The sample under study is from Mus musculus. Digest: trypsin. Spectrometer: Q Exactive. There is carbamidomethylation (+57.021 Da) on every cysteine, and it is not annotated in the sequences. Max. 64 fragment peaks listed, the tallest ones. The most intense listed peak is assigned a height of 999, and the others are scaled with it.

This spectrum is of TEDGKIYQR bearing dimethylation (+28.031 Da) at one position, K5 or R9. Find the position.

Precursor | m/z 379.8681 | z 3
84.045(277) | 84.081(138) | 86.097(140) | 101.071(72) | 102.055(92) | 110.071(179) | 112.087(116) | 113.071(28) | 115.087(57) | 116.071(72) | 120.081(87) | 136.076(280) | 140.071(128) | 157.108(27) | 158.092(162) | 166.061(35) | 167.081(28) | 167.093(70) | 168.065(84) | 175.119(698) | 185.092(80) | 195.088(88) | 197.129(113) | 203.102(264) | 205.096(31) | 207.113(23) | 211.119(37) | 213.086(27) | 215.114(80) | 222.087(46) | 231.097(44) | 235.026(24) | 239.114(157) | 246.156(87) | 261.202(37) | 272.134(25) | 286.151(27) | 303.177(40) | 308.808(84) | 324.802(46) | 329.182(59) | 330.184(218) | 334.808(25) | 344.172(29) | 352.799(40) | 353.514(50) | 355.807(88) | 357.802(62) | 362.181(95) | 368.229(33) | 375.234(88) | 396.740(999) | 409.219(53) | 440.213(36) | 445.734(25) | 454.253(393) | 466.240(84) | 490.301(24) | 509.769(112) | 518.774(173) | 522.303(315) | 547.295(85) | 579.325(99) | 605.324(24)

The site of modification is K5; the peptide is TEDGK[+28.0313]IYQR. Looking at y1 at 175.119, y3 at 466.240 and y4 at 579.325, the match is with K5, not with R9.

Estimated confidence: highly likely, 90%
Peak labels:
396.740,y6++
175.119,y1
454.253,y7++
136.076,imm Y
84.045,imm E-H2O
203.102,a2
518.774,y8++
158.092,y1-NH3
86.097,imm L/I
112.087,imm R-NH3
509.769,y8-H2O++
579.325,y4
102.055,imm E
466.240,y3
101.071,imm Q
329.182,internal DGK[+28.0313]
231.097,b2
303.177,y2
368.229,y5++
286.151,y2-NH3
157.108,y1-H2O
213.086,b2-H2O
490.301,internal GK[+28.0313]IY